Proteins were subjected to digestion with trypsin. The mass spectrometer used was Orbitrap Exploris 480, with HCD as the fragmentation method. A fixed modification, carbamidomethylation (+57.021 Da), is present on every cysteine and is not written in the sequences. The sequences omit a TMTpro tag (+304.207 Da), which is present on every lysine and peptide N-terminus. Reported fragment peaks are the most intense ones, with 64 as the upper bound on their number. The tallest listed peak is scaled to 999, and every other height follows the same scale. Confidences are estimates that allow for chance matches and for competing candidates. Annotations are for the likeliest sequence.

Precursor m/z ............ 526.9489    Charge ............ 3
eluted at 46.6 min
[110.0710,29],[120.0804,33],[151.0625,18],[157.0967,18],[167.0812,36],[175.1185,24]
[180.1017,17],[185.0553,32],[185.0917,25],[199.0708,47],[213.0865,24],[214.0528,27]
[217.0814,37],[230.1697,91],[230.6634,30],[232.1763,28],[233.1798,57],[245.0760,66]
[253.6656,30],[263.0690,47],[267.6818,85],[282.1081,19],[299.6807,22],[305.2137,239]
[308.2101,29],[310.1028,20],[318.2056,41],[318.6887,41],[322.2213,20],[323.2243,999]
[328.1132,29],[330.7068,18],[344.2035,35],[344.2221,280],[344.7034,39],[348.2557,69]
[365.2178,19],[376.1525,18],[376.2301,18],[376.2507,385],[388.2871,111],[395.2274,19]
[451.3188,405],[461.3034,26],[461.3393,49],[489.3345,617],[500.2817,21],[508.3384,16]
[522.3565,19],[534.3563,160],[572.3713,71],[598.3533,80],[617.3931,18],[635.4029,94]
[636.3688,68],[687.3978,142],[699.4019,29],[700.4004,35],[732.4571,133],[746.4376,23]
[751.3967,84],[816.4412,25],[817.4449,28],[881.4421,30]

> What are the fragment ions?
{"267.6818": "y2-CH4SO++", "299.6807": "y2++", "305.2137": "intact tag", "348.2557": "a1+", "376.1525": "int LM(ox)D", "376.2507": "b1+", "451.3188": "y1+", "461.3393": "a2+", "489.3345": "b2+", "534.3563": "y2-CH4SO+", "572.3713": "b3-CH4SO+", "598.3533": "y2+", "635.4029": "y3-CH4SO+", "636.3688": "b3+", "687.3978": "b4-CH4SO+", "699.4019": "y3+", "751.3967": "b4+", "816.4412": "b5-CH4SO+"}

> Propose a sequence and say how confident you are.
ALM(ox)DETM(ox)K
Estimated probability: 0.99

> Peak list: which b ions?
b1, b2, b3 and b4.

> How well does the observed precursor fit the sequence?
The expected m/z is 526.9503, making the error -2.6 ppm.

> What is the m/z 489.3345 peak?
You are looking at b2+ at m/z 489.3345, which corresponds to the first 2 residues (AL), charge 1+.